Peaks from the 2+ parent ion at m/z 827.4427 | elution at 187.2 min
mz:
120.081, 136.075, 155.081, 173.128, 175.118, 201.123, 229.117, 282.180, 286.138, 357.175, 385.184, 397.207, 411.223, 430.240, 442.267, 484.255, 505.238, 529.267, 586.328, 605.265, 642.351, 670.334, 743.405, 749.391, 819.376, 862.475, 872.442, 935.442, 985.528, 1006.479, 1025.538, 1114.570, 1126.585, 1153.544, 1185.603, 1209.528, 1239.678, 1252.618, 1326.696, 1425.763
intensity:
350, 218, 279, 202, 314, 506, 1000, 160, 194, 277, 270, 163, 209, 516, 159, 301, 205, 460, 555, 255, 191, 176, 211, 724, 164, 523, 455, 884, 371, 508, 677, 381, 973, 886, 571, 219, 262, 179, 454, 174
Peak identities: Imm-Y 136.075; int GP 155.081; y1 175.118; a2 201.123; b2 229.117; b4-H2O 397.207; y4 430.240; y6 586.328; y7 749.391; y8 862.475; y9 1025.538; y10 1126.585; y11 1239.678; y12 1326.696; y13 1425.763
Ranked matches:
* VEVSLTYIYGVGPTR (confidence 0.99)
Mods: none
Elemental formula: C76H120N18O23
Theoretical neutral mass: 1652.8774 Da
Intensity explained: 47%
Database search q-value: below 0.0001

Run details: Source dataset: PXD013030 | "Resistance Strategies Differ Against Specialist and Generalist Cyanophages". Sample conditions: organism: Synechococcus; treatment: cyanophage infection. Protease for the digest: trypsin. Data were collected with HCD fragmentation on Q Exactive.